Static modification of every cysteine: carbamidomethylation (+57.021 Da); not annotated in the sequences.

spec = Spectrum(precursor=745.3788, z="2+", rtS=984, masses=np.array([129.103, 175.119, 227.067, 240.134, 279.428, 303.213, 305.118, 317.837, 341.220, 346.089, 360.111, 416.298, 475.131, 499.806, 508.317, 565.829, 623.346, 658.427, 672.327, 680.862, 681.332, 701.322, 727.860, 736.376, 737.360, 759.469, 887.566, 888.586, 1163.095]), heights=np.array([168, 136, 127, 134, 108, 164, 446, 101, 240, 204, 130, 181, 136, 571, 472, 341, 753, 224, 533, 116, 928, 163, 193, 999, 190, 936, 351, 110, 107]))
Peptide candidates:
1. [+42.0106]-SDDDQKTEIIRK	99%
Elemental formula: C61H104N18O25
Bond coverage: 10 of 11
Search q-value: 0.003
Source protein: EF-hand domain-containing protein (PSYICH_LOCUS7317, A0A9P0CXV4)
Protein's organism: Psylliodes chrysocephalus
Observed mass: 1488.743 Da
Peak assignments: 129.103: y1-H2O; 227.067: b2-H2O; 303.213: y2; 346.089: internal DDD; 360.111: b3; 416.298: y3; 475.131: b4; 499.806: y8-NH3++; 508.317: y8++; 565.829: y9++; 623.346: y10++; 658.427: y5; 672.327: b11++; 680.862: y11++; 736.376: p-H2O++; 759.469: y6; 887.566: y7

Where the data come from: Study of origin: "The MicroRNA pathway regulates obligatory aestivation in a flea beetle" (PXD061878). The sample material stems from Psylliodes chrysocephalus. The sample: material: whole body, adult females (pool of 4). Protease for the digest: trypsin. Fragmentation: HCD; instrument: Q Exactive.